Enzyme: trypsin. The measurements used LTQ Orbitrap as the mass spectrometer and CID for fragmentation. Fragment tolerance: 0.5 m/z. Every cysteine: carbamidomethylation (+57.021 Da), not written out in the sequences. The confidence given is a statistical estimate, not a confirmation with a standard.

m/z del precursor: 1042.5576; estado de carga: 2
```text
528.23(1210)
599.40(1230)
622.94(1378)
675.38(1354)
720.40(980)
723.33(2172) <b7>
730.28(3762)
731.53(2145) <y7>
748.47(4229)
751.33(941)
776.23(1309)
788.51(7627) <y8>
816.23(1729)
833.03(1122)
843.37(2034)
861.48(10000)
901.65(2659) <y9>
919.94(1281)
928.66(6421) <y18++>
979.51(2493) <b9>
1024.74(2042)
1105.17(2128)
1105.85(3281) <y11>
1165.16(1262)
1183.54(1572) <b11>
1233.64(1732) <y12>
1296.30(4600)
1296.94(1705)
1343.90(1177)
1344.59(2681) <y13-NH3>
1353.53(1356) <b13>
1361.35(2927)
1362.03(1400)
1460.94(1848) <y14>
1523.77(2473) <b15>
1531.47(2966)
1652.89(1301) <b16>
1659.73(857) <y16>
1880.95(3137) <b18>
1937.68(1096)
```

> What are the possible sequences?
IDPVQAVQQGFIGGIEEVGK
ID confidence: high, 99%

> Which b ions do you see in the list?
b7, b9, b11, b13, b15, b16 and b18.

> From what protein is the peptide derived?
Dimethylamine corrinoid protein 3 (FXB42_14340, A0A5D0WJM9, Acetobacterium wieringae), residues 32 to 51.

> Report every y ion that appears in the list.
y7, y8, y9, y11, y12, y14, y16 and y18.